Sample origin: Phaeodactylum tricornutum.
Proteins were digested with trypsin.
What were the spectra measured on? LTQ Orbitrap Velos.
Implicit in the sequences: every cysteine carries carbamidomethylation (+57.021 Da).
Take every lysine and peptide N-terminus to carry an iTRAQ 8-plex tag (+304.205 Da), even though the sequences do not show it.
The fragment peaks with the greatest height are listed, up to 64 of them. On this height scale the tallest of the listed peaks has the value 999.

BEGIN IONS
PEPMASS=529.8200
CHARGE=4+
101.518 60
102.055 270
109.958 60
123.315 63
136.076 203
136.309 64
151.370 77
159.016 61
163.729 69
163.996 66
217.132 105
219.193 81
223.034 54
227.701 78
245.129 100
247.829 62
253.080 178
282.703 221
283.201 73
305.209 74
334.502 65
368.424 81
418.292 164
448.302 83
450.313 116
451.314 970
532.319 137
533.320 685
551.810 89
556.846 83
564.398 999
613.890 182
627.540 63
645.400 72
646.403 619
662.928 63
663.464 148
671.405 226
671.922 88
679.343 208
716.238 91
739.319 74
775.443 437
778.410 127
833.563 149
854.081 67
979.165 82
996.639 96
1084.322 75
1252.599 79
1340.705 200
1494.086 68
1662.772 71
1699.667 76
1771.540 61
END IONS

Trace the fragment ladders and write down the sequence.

Given a precursor m/z of 529.8200 and a charge of 4+, the neutral mass equals 2115.251 Da.

y ions read from the C-terminal end; the starting point is water plus a proton (19.018):
y1 451.314: +432.296 = K(+304.21)
y2 564.398: +113.084 = L/I
y3 663.464: +99.066 = V
y5 833.563: +170.099 = possibly A + V, or G + L/I
y6 996.639: +163.076 = Y
Whole peptide (MH+) minus the last y ion: 1119.62 = an open gap

b series, read from the N-terminus, starting from a proton (1.007):
b1 418.292: +417.285 = L/I with the terminal +304.21
b2 533.320: +115.028 = D
b3 646.403: +113.083 = L/I
b4 775.443: +129.040 = E
b ion 1340.705: +565.262 = an open gap

Given the precursor mass, the b ion at 775.443 and the y ion at 996.639 break bonds that are 345.18 apart: an open gap
Given the precursor mass, the b ion at 1340.705 and the y ion at 833.563 break bonds that are 57.00 apart: G
Given the precursor mass, the b ion at 1340.705 and the y ion at 663.464 break bonds that are 113.10 apart: L/I

Sequence with mass gaps: LDLE[345.18]YGLVLK. Each L may be isoleucine.

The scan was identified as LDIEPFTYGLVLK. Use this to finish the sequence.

PFT weighs 345.169, for the gap of 345.18.
Calculated mass 2115.244 Da; observed 2115.251 Da.

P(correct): 0.99
Peaks accounted for:
y2+: 564.40
y1+: 451.31
b2+: 533.32
b3+: 646.40
b4+: 775.44
immonium E: 102.06
y9++: 671.41
y2++: 282.70
int(PFTYGL): 679.34
immonium Y: 136.08
b9+: 1340.71
b1+: 418.29
y5+: 833.56
y3+: 663.46
int(PF-CO): 217.13
int(PF): 245.13
y6+: 996.64
intact tag: 305.21